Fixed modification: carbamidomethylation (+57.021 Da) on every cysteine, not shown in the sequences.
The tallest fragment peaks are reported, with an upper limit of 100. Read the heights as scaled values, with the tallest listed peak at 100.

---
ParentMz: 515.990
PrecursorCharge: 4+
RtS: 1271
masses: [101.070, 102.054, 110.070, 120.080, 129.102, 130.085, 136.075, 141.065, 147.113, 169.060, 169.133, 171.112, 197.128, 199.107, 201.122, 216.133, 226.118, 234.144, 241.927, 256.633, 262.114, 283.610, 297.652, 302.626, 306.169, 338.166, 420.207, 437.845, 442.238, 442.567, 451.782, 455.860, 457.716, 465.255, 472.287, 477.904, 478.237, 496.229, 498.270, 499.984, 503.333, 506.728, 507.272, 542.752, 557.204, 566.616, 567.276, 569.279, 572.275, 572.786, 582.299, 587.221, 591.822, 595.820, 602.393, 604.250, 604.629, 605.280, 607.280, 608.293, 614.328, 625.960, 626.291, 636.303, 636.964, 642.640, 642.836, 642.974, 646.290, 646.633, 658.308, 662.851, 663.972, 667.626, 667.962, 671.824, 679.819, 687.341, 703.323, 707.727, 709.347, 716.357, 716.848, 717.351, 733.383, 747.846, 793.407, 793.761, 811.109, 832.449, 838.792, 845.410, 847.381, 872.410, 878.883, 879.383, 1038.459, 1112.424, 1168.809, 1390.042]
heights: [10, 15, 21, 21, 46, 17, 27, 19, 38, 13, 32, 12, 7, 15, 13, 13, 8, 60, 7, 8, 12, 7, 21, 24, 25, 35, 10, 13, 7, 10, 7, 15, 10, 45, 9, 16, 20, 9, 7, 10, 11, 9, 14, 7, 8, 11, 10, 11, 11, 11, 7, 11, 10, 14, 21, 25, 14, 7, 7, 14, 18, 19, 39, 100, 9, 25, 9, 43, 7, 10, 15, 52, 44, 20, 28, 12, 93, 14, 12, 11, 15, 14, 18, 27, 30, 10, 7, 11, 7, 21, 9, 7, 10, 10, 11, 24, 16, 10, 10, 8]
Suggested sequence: ANDRM(+15.99)VSGAYRQEFGESK (prob. 0.99)
Modified residues: oxidation on M5
Molecular formula: C85H133N27O31S
Calculated monoisotopic mass: 2059.9382 Da
Matched intensity: 38%
Backbone bonds with an ion: 10 of 17
Taxon: Homo sapiens
Measured neutral mass: 2059.931 Da
Stretches of unproven order: D3-M5, G8-A9, Y10-E13, G15-E16
Peak labels:
* 147.113 = y(1)
* 234.144 = y(2)
* 420.207 = y(4)
* 567.276 = y(5)
* 572.275 = y(9)++
* 636.303 = y(11)++
* 679.819 = y(12)++
* 625.960 = y(16)+++
* 663.972 = y(17)+++
* 604.250 = b(5)
* 302.626 = b(5)++
* 703.323 = b(6)
* 747.846 = b(13)++
* 129.102 = y(1)-H2O
* 130.085 = y(1)-NH3
* 216.133 = y(2)-H2O
* 872.410 = y(15)-NH3++
* 169.060 = b(2)-NH3
* 587.221 = b(5)-NH3
* 101.070 = imm. Q
* 102.054 = imm. E
* 120.080 = imm. F
* 136.075 = imm. Y
* 626.291 = y(16)+++ M+1

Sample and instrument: Sample from Homo sapiens. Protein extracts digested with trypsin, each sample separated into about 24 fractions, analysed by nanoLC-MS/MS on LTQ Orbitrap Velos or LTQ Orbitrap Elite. enzyme=trypsin. Fragmentation mode: HCD.